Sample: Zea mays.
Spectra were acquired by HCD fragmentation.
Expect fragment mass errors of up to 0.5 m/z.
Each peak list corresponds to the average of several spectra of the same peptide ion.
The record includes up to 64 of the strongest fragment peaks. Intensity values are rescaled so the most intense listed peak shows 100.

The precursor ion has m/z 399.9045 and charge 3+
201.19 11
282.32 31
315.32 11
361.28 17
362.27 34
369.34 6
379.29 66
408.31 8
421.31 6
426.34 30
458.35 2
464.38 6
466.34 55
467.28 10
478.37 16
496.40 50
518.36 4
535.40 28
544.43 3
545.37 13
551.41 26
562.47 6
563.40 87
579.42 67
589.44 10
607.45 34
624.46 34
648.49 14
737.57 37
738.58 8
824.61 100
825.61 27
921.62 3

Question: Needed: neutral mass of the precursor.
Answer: By the relation M = (m/z − 1.00728) × 3, M is 1196.692 Da.

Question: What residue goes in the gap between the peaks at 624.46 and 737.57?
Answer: Gap 113.11: leucine or isoleucine (L/I), residue mass 113.08.

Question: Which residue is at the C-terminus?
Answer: K, lysine.

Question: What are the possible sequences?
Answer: LYPSIQHLVK
P(correct): 99%
Also possible: none found

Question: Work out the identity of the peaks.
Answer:
362.27	y9^3+
369.34	y6^2+
478.37	y4-H2O
496.40	y4
624.46	y5
737.57	y6
738.58	y6 M+1
824.61	y7
825.61	y7 M+1
921.62	y8

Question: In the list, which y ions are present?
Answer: y4, y5, y6, y7, y8 and y9.

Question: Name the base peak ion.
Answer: The peak at m/z 824.61 is y7: the last 7 residues (SIQHLVK), charge 1+.